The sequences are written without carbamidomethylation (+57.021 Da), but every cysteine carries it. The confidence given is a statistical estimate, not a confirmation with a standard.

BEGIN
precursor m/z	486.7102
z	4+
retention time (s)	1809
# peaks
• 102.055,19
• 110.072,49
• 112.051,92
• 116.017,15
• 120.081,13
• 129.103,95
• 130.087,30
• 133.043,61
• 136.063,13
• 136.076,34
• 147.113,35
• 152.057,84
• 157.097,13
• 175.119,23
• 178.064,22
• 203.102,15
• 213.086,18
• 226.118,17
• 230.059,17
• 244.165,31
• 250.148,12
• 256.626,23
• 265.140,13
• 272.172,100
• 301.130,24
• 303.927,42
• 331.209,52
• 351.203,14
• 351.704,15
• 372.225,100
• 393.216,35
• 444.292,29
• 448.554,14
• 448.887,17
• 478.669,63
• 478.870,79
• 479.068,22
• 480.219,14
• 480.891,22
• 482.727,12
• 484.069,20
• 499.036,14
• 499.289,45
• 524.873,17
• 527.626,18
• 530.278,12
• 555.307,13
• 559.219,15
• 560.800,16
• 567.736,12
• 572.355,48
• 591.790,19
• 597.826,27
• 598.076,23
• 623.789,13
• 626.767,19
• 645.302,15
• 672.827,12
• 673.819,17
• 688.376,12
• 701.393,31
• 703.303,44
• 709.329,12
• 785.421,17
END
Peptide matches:
1. CCSSSPHRLDCPDPGAK: tentative, 60%
2. anything else: tentative, 40%
Peak assignments: 110.072 is imm H; 129.103 is y1-H2O; 130.087 is y1-NH3; 133.043 is a1; 147.113 is y1; 372.225 is y4; 524.873 is b13³⁺; 672.827 is y12-H2O²⁺

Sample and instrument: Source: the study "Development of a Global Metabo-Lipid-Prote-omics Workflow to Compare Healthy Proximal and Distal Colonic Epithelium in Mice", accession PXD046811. In terms of species, the sample is from Mus musculus. Sample details: genotype: wild type; health: healthy. Proteins were digested with trypsin. Acquisition details: instrument Q Exactive HF-X, fragmentation HCD.